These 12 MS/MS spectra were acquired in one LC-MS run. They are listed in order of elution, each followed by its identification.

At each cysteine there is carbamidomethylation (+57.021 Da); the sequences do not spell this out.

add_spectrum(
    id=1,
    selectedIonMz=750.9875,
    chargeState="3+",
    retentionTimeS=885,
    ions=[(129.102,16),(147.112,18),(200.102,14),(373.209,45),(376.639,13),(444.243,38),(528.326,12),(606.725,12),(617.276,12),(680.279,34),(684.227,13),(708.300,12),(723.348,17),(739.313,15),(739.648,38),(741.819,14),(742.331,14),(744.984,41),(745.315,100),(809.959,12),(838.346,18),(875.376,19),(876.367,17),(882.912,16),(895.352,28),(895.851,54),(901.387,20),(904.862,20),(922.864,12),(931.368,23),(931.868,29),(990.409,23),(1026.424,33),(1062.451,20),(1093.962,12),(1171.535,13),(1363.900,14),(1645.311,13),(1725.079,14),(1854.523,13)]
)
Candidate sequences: {"QASYMYRHSHDGSGDDAPEK": "good"}
Mods: none; Intensity explained: 63%
Matched peaks: {"y1": 147.11, "y3": 373.21, "y4": 444.24, "y9": 875.38, "y10": 990.41, "y16^2": 901.39, "y18^2": 1026.42, "b2": 200.10, "y1-H2O": 129.10, "b11-NH3^2": 680.28, "b12-H2O^2": 708.30, "b15-NH3^2": 838.35, "b16-H2O^2": 895.35, "b16-NH3^2": 895.85, "b17-NH3^2": 931.37, "prec-H2O^3": 744.98, "prec-NH3^3": 745.32, "b17-NH3^2 M+1": 931.87}

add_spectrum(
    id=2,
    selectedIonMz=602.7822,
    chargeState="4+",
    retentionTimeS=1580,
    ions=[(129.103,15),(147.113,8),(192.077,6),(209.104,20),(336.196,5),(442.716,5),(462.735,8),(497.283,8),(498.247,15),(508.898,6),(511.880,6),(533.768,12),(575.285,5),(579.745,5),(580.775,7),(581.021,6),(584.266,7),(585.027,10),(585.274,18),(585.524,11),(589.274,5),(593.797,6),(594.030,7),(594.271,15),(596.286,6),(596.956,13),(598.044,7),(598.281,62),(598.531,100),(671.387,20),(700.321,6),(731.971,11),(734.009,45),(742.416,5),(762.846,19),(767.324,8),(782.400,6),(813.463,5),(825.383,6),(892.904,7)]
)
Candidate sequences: {"AHTGEKPYPCSHCGKAFFWK": "good"}
Mods: only the fixed ones; Intensity explained: 54%
Matched peaks: {"y1": 147.11, "y12^2": 762.85, "y12^3": 508.90, "y14^2": 892.90, "y17^3": 700.32, "y18^3": 734.01, "b2": 209.10, "b8^2": 442.72, "y1-H2O": 129.10, "prec-H2O^4": 598.28, "prec-NH3^4": 598.53}

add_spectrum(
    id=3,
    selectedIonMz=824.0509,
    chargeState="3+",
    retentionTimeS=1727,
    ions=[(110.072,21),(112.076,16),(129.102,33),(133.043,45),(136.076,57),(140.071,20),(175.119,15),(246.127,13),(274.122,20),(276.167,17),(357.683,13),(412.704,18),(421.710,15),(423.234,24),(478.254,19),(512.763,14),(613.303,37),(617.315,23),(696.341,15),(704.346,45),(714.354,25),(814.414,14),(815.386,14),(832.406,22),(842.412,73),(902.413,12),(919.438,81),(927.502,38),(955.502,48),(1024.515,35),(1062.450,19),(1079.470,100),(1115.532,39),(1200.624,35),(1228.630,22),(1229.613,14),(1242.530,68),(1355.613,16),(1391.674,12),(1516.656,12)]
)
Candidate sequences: {"ARQQETQLCLYCSQSGHFTR": "firm"}
Mods: only the fixed ones; Intensity explained: 83%
Matched peaks: {"y1": 175.12, "y2": 276.17, "y3": 423.23, "y5": 617.32, "y6": 704.35, "y7": 832.41, "y8": 919.44, "y9": 1079.47, "y10": 1242.53, "y11": 1355.61, "b5": 613.30, "b6": 714.35, "b6^2": 357.68, "b7": 842.41, "b7^2": 421.71, "b8": 955.50, "b8^2": 478.25, "b9": 1115.53, "b11": 1391.67, "b11^2": 696.34, "y7-NH3": 815.39, "y8-NH3": 902.41, "y9-NH3": 1062.45, "b7-H2O^2": 412.70, "a7": 814.41, "a8": 927.50, "int(LC-CO)": 246.13, "int(LC)": 274.12, "Imm-H": 110.07, "Imm-C(cam)": 133.04, "Imm-Y": 136.08}

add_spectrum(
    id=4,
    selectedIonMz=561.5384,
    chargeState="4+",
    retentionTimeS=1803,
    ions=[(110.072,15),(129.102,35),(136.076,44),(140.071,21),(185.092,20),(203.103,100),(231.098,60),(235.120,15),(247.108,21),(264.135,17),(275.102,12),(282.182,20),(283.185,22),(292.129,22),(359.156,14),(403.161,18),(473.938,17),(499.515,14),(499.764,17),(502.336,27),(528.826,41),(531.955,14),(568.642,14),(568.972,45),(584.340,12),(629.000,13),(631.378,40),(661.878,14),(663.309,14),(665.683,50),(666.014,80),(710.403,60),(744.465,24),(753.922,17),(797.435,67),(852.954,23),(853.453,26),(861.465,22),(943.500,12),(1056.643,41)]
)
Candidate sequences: {"TEQYQSSPHEPSKIETLIR": "firm"}
Mods: none; Intensity explained: 66%
Matched peaks: {"y4": 502.34, "y5": 631.38, "y6": 744.47, "y9": 1056.64, "y9^2": 528.83, "y11^2": 661.88, "y12^2": 710.40, "y12^3": 473.94, "y13^2": 753.92, "y14^2": 797.44, "y14^3": 531.96, "y15^2": 861.47, "y16^3": 629.00, "b2": 231.10, "b3": 359.16, "y10-H2O^2": 584.34, "y15-NH3^2": 852.95, "a2": 203.10, "int(SP)": 185.09, "int(PH)": 235.12, "int(QY-CO)": 264.14, "int(QY)": 292.13, "Imm-H": 110.07, "Imm-Y": 136.08, "y15-NH3^2 M+1": 853.45}

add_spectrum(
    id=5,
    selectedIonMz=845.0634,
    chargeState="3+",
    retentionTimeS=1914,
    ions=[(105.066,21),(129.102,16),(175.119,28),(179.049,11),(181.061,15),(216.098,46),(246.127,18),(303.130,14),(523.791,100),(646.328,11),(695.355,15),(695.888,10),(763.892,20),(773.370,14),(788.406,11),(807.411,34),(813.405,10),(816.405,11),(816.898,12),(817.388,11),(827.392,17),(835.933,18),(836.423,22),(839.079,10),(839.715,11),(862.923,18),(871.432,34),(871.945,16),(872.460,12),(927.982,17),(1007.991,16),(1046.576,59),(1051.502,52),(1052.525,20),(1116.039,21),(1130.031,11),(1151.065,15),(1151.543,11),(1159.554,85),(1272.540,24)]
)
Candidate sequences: {"SQSESCLQSHVEDPTFQELRR": "firm"}
Mods: only the fixed ones; Intensity explained: 62%
Matched peaks: {"y1": 175.12, "y8": 1046.58, "y8^2": 523.79, "y11^2": 695.36, "y12^2": 763.89, "y13^2": 807.41, "y14^2": 871.43, "y15^2": 927.98, "y16^2": 1007.99, "y17^2": 1051.50, "y18^2": 1116.04, "y19^2": 1159.55, "y19^3": 773.37, "b2": 216.10, "b3": 303.13, "y14-NH3^2": 862.92}

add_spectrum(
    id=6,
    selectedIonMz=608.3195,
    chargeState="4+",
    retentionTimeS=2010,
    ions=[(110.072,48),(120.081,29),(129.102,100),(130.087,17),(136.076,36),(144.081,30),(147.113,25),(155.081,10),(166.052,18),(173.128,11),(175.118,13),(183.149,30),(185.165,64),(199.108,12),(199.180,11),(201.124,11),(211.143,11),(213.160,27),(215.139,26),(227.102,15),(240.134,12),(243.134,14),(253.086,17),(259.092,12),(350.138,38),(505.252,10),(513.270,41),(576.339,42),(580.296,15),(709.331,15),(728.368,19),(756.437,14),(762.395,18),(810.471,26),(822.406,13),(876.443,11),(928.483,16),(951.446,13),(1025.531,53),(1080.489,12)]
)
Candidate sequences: {"VLELSHNQIEELPSLHRCQK": "good"}
Mods: only the fixed ones; Intensity explained: 44%
Matched peaks: {"y1": 147.11, "y5": 728.37, "y7": 928.48, "y8": 1025.53, "y8^2": 513.27, "y14^2": 876.44, "b2": 213.16, "y1-H2O": 129.10, "y1-NH3": 130.09, "a2": 185.17, "Imm-H": 110.07}

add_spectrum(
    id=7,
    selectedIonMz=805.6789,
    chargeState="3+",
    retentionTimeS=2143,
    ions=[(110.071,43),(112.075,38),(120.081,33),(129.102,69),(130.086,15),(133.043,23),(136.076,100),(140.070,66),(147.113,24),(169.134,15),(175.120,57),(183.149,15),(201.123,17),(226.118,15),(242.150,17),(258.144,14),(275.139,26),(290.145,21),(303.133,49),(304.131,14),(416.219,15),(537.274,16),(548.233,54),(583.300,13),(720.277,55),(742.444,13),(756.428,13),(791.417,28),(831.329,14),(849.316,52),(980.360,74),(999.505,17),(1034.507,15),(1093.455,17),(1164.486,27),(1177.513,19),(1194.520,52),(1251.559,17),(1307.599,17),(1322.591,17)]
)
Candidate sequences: {"GTYCQQREVEAIMEGDEEDR": "good"}
Mods: only the fixed ones; Intensity explained: 43%
Matched peaks: {"y1": 175.12, "y2": 290.15, "y4": 548.23, "y6": 720.28, "y7": 849.32, "y8": 980.36, "y9": 1093.46, "y10": 1164.49, "b10": 1251.56, "b11": 1322.59, "b3-H2O": 304.13, "Imm-C(cam)": 133.04, "Imm-Y": 136.08}

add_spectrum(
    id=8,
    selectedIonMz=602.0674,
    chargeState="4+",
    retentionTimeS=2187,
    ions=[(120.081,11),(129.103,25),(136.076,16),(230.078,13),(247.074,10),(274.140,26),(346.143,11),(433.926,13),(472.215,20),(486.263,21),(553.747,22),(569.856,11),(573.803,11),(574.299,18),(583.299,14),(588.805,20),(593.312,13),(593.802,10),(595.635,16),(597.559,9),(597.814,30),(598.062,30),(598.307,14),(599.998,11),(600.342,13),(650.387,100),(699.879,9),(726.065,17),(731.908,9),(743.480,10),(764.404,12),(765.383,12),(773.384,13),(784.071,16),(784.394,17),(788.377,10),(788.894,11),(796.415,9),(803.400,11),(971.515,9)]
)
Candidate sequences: {"NDSYKPTHYPGSDIVTKTLLR": "good"}
Mods: none; Intensity explained: 47%
Matched peaks: {"y12^2": 650.39, "y12^3": 433.93, "y13^2": 731.91, "y16^3": 600.00, "y19^3": 726.07, "y20^3": 764.40, "b2": 230.08, "b8^2": 472.22, "b9^2": 553.75, "prec-H2O^4": 597.56, "prec-NH3^4": 597.81, "Imm-Y": 136.08, "prec-NH3^4 M+1": 598.06, "prec-NH3^4 M+2": 598.31}

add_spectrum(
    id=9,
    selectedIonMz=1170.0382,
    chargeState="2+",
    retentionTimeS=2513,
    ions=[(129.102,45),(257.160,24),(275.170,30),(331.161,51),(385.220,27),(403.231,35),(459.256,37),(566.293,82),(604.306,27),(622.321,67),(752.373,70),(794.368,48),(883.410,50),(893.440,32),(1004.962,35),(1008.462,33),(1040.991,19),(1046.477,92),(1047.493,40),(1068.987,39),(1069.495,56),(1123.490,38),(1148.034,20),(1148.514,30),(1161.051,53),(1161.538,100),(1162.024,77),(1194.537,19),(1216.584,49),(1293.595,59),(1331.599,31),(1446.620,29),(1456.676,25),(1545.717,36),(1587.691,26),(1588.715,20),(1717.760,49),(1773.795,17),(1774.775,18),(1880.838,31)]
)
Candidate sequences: {"TTGAKYGDVDDAVYMWYQQK": "firm"}
Mods: none; Intensity explained: 83%
Matched peaks: {"y2": 275.17, "y3": 403.23, "y4": 566.29, "y5": 752.37, "y6": 883.41, "y7": 1046.48, "y9": 1216.58, "y10": 1331.60, "y11": 1446.62, "y12": 1545.72, "y14": 1717.76, "y15": 1880.84, "y16^2": 1004.96, "y18^2": 1068.99, "b4": 331.16, "b5": 459.26, "b6": 622.32, "b8": 794.37, "b9": 893.44, "b10": 1008.46, "b11": 1123.49, "b12": 1194.54, "b13": 1293.60, "b14": 1456.68, "b15": 1587.69, "b16": 1773.80, "y1-H2O": 129.10, "y2-H2O": 257.16, "y3-H2O": 385.22, "b6-H2O": 604.31, "prec-NH3^2": 1161.54, "y18^2 M+1": 1069.50}

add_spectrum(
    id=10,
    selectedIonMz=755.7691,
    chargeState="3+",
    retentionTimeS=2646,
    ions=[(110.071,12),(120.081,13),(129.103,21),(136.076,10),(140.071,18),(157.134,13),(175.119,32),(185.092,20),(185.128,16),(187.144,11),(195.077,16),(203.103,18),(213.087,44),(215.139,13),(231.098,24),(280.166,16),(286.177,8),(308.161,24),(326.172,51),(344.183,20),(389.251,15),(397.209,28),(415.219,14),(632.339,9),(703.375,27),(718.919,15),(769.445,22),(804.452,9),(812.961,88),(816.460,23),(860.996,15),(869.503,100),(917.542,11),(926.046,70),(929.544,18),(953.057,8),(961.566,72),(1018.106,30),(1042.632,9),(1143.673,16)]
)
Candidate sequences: {"ETLALLSTHRTLLIANETLR": "firm"}
Mods: none; Intensity explained: 88%
Matched peaks: {"y1": 175.12, "y3": 389.25, "y5": 632.34, "y6": 703.38, "y7": 816.46, "y8": 929.54, "y9": 1042.63, "y10": 1143.67, "y12^2": 718.92, "y13^2": 769.45, "y14^2": 812.96, "y15^2": 869.50, "y16^2": 926.05, "y17^2": 961.57, "y18^2": 1018.11, "b2": 231.10, "b3": 344.18, "b4": 415.22, "y5-NH3^2": 308.16, "y14-NH3^2": 804.45, "y15-NH3^2": 861.00, "y17-NH3^2": 953.06, "b2-H2O": 213.09, "b3-H2O": 326.17, "b4-H2O": 397.21, "a2": 203.10, "int(LA-CO)": 157.13, "int(LA)": 185.13, "int(TL-CO)": 187.14, "int(TL)": 215.14, "int(TLA)": 286.18, "Imm-H": 110.07}

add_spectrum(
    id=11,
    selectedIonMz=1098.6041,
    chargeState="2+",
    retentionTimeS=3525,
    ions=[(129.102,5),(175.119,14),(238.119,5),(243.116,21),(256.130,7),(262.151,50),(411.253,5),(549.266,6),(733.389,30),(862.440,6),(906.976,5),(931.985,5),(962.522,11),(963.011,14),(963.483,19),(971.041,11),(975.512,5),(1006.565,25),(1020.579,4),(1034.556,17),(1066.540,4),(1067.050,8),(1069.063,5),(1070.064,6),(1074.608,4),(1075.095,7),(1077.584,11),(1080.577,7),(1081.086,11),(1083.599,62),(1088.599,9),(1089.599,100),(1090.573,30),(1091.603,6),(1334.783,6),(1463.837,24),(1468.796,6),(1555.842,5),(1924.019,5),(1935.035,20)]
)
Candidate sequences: {"SPAPASLSLQRLLEALSAESR": "good"}
Mods: none; Intensity explained: 58%
Matched peaks: {"y1": 175.12, "y2": 262.15, "y5": 549.27, "y7": 733.39, "y8": 862.44, "y9": 975.51, "y10": 1088.60, "y18^2": 971.04, "y19^2": 1006.57, "b3": 256.13, "b13": 1334.78, "b14": 1463.84, "b19": 1935.04, "y13-NH3": 1468.80, "y14-NH3": 1555.84, "y18-NH3^2": 962.52, "b3-H2O": 238.12, "b11-NH3": 1091.60, "prec-H2O^2": 1089.60}

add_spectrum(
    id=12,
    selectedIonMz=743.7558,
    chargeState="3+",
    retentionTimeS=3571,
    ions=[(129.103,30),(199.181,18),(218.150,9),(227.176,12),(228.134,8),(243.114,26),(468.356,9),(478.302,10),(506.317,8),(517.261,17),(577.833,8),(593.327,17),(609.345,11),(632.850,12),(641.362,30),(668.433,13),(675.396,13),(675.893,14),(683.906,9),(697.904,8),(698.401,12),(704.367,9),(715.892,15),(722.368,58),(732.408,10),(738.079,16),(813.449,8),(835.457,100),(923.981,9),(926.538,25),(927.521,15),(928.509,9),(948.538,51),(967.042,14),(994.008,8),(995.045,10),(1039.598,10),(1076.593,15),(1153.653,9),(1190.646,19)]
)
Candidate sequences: {"LLKLAESGNLNQLIEDFLAK": "firm"}
Mods: none; Intensity explained: 70%
Matched peaks: {"y2": 218.15, "y4": 478.30, "y5": 593.33, "y6": 722.37, "y7": 835.46, "y8": 948.54, "y9": 1076.59, "y10": 1190.65, "b2": 227.18, "b4": 468.36, "b6": 668.43, "b9": 926.54, "b11": 1153.65, "b12^2": 641.36, "b13^2": 697.90, "y1-H2O": 129.10, "y6-H2O": 704.37, "b12-NH3^2": 632.85, "a2": 199.18, "prec-NH3^3": 738.08, "int(NL)": 228.13, "b13^2 M+1": 698.40}

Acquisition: Sample details: run type: standard. MS/MS fragmentation: HCD. The sample consists of synthetic peptides.